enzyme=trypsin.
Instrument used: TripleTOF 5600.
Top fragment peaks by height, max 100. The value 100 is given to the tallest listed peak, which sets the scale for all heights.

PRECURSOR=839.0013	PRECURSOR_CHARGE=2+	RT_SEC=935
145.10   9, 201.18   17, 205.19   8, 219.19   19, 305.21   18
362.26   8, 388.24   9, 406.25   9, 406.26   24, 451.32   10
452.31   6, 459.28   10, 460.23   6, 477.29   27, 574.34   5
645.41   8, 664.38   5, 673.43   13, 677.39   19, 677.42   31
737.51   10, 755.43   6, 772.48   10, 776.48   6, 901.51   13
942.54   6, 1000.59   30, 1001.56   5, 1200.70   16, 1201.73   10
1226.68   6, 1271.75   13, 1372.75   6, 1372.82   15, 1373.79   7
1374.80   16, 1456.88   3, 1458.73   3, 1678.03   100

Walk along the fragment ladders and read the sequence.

The precursor is at m/z 839.0013, its charge is 2+, and its neutral mass is 1675.988 Da.

The y series goes from the C-terminus, and its starting value is water plus a proton (19.018):
y1 451.32: +432.30 = K(+304.21)
y3 677.42: +226.10 = perhaps E + P (order unknown)
y4 776.48: +99.06 = V
y? 1200.70: +424.22 = an unread stretch
y? 1271.75: +71.05 = A
MH+ - last y ion: 405.25 = T with the terminal +304.21

Starting from a proton (1.007), the b series reads from the N-terminus:
b1 406.26: +405.25 = T with the terminal +304.21
b2 477.29: +71.03 = A
b3 574.34: +97.05 = P
b5 772.48: +198.14 = a gap consistent with V + V
b6 901.51: +129.03 = E
b7 1000.59: +99.08 = V
b9 1226.68: +226.09 = perhaps E + P (order unknown)
(MH+ - H2O) less the final b ion: 432.30 = K(+304.21)

Combined: (+304.21)-TAP[198.14]EV[226.09]K(+304.21). These steps give only the mass of each gap.

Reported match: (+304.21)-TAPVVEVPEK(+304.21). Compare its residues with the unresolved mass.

198.14 Da is VV, whose residues add up to 198.137.
226.09 Da is PE, whose residues add up to 226.095.
Total: 1675.997 Da calculated, 1675.988 Da from the precursor.

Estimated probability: 0.99
Matched peaks:
305.21 → intact tag
406.26 → b1+
451.32 → y1+
459.28 → b2-H2O+
477.29 → b2+
574.34 → b3+
677.42 → y3+
772.48 → b5+
776.48 → y4+
901.51 → b6+
1000.59 → b7+
1200.70 → y8+
1226.68 → b9+
1271.75 → y9+